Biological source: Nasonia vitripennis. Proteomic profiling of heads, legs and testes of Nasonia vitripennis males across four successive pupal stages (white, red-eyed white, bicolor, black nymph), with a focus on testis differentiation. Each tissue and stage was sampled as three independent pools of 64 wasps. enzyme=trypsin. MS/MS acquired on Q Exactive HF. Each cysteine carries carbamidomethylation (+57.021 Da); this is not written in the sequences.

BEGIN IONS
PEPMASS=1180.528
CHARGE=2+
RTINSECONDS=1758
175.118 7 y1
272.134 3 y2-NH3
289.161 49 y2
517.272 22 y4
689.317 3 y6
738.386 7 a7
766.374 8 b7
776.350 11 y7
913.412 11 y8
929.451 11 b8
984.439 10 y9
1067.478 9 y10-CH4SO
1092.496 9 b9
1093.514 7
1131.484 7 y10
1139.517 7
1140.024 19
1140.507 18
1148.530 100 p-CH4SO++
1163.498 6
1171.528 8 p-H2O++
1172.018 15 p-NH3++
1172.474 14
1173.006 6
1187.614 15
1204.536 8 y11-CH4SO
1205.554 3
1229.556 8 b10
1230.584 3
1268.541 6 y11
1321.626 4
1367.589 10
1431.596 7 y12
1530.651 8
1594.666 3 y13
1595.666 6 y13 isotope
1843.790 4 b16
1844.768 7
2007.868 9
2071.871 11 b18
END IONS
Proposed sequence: SLLNNSHYYHM[Oxidation]AHSGDLDNR
Reliability: secure, 99%
PTMs: oxidation on M11
Formula: C99H146N32O34S
Theoretical neutral mass: 2359.0400 Da
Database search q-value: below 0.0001
Organism: Nasonia vitripennis
Neutral mass: 2359.041 Da
Residues the ladder does not order: S1-H7, G15-D16, L17-D18